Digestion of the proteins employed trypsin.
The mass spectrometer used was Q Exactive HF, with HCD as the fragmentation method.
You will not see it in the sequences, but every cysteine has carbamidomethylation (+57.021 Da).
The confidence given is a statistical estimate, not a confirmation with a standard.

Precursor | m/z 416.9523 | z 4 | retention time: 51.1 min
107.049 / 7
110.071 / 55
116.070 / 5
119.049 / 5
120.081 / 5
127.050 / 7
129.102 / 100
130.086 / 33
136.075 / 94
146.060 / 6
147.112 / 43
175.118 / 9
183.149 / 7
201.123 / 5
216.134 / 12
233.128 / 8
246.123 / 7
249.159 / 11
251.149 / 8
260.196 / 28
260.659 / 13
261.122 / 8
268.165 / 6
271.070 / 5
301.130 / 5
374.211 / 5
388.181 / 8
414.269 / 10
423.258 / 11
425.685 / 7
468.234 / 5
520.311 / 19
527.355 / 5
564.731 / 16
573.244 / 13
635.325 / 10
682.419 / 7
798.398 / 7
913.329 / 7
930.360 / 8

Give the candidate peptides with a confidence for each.
SKGDNDLHYDPYIK
How sure: 0.99
Lower-ranked matches: n/a

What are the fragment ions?
y1-H2O 129.102 | Y immonium 136.075 | H immonium 110.071 | y1 147.112 | y1-NH3 130.086 | y2 260.196 | y4 520.311 | b10-NH3++ 564.731 | b10++ 573.244 | y4++ 260.659 | b2 216.134 | y3 423.258 | int PY-CO 233.128 | int LH 251.149 | b4 388.181 | int PY 261.122 | y6 798.398 | b8-NH3++ 425.685 | y7++ 468.234 | int HY 301.130

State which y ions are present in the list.
y1, y2, y3, y4, y6 and y7.

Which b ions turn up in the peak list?
b2, b4 and b10.

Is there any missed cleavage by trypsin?
1, namely after K2.

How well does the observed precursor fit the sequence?
Theoretical m/z = 416.9533, thus error = -2.5 ppm.